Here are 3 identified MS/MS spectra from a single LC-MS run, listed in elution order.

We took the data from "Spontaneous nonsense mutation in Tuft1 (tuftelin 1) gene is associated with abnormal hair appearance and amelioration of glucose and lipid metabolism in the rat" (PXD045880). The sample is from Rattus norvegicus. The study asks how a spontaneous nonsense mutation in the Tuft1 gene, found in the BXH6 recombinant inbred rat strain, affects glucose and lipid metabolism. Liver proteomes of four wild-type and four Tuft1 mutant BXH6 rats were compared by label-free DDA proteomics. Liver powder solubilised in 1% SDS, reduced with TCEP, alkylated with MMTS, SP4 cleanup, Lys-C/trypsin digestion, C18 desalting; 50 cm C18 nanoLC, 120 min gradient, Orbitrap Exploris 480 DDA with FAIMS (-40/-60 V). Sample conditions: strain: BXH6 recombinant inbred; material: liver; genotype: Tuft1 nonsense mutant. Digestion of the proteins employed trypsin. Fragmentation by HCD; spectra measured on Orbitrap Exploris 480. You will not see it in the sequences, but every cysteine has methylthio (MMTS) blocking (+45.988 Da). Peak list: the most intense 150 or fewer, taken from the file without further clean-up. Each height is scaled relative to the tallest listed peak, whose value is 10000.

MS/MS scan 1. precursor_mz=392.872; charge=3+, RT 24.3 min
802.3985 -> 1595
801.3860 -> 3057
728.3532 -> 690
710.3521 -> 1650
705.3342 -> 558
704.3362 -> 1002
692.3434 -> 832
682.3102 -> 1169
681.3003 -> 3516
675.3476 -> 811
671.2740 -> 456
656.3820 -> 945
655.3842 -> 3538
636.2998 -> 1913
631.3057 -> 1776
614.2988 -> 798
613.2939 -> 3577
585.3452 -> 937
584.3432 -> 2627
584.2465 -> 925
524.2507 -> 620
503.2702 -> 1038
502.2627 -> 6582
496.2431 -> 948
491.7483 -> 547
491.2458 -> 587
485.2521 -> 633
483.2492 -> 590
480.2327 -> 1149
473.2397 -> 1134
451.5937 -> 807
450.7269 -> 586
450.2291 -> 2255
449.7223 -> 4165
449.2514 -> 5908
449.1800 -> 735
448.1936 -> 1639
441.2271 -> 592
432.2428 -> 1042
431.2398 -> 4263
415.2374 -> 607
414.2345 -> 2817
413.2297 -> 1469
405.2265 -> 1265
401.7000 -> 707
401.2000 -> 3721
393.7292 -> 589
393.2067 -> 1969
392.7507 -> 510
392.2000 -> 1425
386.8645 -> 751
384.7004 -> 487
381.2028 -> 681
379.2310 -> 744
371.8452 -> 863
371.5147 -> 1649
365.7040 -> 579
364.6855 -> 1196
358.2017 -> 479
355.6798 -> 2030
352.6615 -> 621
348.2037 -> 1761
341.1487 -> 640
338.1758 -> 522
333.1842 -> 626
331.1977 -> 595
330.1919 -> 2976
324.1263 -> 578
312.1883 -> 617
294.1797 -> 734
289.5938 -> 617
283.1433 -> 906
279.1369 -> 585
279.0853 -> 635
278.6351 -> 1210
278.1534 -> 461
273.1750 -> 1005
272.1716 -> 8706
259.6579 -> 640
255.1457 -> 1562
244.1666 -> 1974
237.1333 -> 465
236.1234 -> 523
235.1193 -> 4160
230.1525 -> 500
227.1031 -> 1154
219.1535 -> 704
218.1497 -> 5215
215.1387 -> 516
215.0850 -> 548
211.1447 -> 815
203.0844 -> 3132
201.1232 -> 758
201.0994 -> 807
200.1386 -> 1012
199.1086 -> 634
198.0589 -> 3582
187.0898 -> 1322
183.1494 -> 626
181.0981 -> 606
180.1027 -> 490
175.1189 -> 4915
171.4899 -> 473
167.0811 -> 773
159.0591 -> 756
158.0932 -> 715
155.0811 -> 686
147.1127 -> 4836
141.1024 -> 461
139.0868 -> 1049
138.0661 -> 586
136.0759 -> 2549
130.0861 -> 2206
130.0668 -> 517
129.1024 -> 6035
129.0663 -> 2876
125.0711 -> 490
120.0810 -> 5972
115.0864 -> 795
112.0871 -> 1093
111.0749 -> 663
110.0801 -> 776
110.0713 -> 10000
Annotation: 175.1189: y1, 272.1716: y2, 502.2627: y4, 631.3057: y5, 728.3532: y6, 364.6855: y6++, 235.1193: b2, 348.2037: b3, 449.2514: b4, 675.3476: b6, 338.1758: b6++, 158.0932: y1-NH3, 255.1457: y2-NH3, 613.2939: y5-H2O, 710.3521: y6-H2O, 355.6798: y6-H2O++, 330.1919: b3-H2O, 431.2398: b4-H2O, 386.8645: parent-H2O+++, 110.0713: imm(H), 112.0871: imm(R-NH3), 111.0749: imm(H) isotope, 236.1234: b2 isotope, 273.1750: y2 isotope, 331.1977: b3-H2O isotope, 432.2428: b4-H2O isotope, 503.2702: y4 isotope, 614.2988: y5-H2O isotope
Assignment: HPLTPETEPR, probability 99%
Modifications: none; Backbone bonds with an ion: 7 of 9; Source protein: Steryl-sulfatase (Sts, P15589); Residues whose order the peaks leave open: H1-P2, T7-E8

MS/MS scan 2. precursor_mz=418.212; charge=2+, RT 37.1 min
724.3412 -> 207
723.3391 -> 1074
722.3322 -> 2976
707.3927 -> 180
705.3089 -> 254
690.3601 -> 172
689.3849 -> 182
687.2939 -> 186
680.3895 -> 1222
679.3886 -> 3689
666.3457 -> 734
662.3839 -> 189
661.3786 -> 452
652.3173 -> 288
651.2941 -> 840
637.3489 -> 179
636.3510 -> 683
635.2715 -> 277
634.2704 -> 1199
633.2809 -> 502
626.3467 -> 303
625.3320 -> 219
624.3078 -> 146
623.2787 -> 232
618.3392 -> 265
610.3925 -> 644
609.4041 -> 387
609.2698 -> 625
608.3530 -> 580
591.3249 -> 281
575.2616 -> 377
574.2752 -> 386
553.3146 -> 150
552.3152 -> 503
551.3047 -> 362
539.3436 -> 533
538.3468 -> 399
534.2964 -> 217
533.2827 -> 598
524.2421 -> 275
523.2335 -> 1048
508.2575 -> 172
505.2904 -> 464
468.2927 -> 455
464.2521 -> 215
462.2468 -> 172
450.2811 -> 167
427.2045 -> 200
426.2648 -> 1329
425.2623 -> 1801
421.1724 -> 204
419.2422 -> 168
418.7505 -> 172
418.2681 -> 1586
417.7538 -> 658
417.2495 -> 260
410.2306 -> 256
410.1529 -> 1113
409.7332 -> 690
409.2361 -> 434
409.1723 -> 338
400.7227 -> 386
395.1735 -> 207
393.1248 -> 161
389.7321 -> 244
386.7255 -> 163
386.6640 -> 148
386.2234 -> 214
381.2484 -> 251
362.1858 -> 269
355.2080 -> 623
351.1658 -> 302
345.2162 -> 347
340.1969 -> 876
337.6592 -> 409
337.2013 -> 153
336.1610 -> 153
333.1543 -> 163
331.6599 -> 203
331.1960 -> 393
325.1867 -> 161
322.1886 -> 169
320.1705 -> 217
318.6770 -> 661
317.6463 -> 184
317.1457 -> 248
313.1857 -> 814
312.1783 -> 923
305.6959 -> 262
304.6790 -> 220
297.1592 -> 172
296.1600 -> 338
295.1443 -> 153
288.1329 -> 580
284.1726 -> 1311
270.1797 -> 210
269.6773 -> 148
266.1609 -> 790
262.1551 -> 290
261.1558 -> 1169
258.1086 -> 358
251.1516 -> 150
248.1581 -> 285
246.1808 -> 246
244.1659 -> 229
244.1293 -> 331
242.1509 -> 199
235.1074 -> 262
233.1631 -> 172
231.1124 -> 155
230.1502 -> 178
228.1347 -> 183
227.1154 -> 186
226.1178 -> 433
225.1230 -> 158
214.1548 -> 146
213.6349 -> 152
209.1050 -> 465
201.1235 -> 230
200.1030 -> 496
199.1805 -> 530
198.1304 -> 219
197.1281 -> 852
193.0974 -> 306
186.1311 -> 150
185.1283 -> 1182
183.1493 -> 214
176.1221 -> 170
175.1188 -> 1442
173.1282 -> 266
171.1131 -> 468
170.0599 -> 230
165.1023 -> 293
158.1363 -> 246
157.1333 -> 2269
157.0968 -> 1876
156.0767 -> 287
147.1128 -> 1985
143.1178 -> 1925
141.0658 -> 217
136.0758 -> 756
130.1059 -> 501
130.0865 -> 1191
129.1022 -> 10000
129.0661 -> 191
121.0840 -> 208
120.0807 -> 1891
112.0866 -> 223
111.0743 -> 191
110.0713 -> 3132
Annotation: 147.1128: y1, 261.1558: y2, 410.1529: y3, 523.2335: y4, 651.2941: y5, 722.3322: y6, 185.1283: b2, 313.1857: b3, 575.2616: b5, 129.1022: y1-H2O, 130.0865: y1-NH3, 244.1293: y2-NH3, 393.1248: y3-NH3, 634.2704: y5-NH3, 705.3089: y6-NH3, 296.1600: b3-NH3, 157.1333: a2, 130.1059: y1-H2O isotope, 158.1363: a2 isotope, 186.1311: b2 isotope, 635.2715: y5-NH3 isotope, 723.3391: y6 isotope, 724.3412: y6 2nd isotope
Assignment: IAQLCNK, probability 99%
Modifications: only the fixed ones; Backbone bonds with an ion: 6 of 6; Source protein: Trifunctional purine biosynthetic protein adenosine-3 (Gart, A6JLG8); Residues whose order the peaks leave open: none

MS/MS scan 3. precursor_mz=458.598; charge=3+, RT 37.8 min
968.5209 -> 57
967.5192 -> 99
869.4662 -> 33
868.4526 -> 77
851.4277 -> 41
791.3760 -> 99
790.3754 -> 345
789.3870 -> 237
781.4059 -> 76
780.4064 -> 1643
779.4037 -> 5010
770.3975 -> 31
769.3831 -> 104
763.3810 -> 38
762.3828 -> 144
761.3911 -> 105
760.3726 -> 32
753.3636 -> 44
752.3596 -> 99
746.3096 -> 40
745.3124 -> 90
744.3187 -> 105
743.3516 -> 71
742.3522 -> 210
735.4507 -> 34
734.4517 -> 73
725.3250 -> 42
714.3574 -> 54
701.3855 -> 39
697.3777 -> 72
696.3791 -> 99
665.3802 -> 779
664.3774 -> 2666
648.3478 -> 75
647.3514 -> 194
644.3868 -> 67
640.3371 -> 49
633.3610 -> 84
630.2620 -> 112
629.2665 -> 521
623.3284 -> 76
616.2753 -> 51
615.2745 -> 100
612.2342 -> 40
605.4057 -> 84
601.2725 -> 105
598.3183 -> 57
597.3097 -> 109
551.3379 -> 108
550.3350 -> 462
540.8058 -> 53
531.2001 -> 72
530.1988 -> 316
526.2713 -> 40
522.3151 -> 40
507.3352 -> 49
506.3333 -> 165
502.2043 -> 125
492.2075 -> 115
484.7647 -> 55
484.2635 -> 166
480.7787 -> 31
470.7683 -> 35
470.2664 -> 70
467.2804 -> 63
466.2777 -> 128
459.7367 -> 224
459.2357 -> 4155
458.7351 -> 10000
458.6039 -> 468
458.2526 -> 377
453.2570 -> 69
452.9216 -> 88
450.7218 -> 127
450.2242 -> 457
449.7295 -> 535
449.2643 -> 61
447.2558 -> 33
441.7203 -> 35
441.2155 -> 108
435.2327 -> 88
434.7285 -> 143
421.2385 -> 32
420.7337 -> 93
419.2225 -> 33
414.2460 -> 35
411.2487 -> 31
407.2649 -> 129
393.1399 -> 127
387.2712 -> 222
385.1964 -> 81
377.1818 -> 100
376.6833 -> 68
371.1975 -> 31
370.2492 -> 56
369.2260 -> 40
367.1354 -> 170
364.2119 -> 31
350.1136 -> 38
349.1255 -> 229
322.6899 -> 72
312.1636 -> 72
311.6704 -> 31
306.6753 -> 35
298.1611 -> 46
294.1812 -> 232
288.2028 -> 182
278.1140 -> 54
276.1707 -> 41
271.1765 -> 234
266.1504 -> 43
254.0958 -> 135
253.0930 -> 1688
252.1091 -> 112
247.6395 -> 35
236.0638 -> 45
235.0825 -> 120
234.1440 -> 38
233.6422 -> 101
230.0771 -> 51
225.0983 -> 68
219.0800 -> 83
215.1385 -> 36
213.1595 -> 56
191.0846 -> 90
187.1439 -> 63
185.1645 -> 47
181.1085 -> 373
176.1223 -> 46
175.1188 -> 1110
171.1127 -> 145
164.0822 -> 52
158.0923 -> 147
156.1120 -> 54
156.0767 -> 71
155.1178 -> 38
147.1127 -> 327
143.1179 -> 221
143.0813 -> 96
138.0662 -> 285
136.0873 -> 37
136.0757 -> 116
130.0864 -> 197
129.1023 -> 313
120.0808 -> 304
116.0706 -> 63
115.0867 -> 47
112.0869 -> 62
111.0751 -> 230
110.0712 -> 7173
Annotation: 147.1127: y1, 294.1812: y2, 407.2649: y3, 506.3333: y4, 605.4057: y5, 414.2460: b3, 640.3371: b5, 769.3831: b6, 385.1964: b6++, 868.4526: b7, 434.7285: b7++, 967.5192: b8, 484.2635: b8++, 540.8058: b9++, 129.1023: y1-H2O, 130.0864: y1-NH3, 276.1707: y2-H2O, 247.6395: b4-NH3++, 311.6704: b5-H2O++, 312.1636: b5-NH3++, 752.3596: b6-NH3, 376.6833: b6-NH3++, 851.4277: b7-NH3, 452.9216: parent-NH3+++, 112.0869: imm(R-NH3), 120.0808: imm(F), 435.2327: b7++ isotope, 453.2570: parent-NH3+++ isotope, 484.7647: b8++ isotope, 507.3352: y4 isotope, 753.3636: b6-NH3 isotope, 968.5209: b8 isotope
Assignment: KREPEEVVIFK, probability 90%
Modifications: none; Backbone bonds with an ion: 7 of 10; Source protein: Titin (Ttn, A0A8I5ZUN3); Residues whose order the peaks leave open: K1-E3, P4-E5